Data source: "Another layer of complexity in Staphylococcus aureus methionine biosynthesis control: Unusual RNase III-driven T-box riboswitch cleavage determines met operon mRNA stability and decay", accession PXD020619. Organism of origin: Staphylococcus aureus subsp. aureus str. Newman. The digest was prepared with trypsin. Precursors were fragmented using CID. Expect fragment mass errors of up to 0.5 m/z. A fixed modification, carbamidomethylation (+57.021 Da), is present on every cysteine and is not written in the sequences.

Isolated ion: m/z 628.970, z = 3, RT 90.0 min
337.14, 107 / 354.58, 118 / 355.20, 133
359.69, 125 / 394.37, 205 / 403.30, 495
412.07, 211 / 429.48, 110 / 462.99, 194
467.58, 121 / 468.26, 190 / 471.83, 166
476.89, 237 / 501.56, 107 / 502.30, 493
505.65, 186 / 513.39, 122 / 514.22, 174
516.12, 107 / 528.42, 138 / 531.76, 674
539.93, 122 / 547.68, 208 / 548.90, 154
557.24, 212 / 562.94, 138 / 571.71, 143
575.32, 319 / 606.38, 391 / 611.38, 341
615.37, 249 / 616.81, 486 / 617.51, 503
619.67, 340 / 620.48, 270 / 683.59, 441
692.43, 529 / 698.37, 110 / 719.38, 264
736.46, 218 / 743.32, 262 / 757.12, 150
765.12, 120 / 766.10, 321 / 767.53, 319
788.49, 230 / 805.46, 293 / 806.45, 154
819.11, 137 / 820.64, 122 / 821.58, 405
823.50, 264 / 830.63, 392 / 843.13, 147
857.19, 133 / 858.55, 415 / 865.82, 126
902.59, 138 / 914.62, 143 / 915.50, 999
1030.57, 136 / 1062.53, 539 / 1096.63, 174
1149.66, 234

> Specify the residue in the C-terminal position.
K (lysine).

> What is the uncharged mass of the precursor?
Result 1883.888 Da; calc: (m/z − 1.00728) × 3.

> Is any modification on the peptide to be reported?
Yes, the peptide carries a heavy SILAC label on K17.

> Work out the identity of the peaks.
y3+ +EAK[Label:13C(6)15N(2)] 355.20; y4+ +F 502.30; y5+ +L 615.37; y6+ +Q 743.32; y7+ +D 858.55; y8+ +G 915.50; y9+ +F 1062.53; y9++ 531.76; y10+ +S 1149.66; y10++ 575.32; b7+ 736.46; b8+ +S 823.50; b10++ +FG 514.22; b11++ +D 571.71; b13++ +QL 692.43; b14++ +F 766.10; b15++ +E 830.63; b16++ +A 865.82; b8-H2O++ 403.30; b9-H2O++ 476.89; b11-H2O++ 562.94; b15-H2O++ 821.58

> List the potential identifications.
QGEHGNISFGDQLFEAK[Label:13C(6)15N(2)] [near certain]

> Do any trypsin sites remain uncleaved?
No.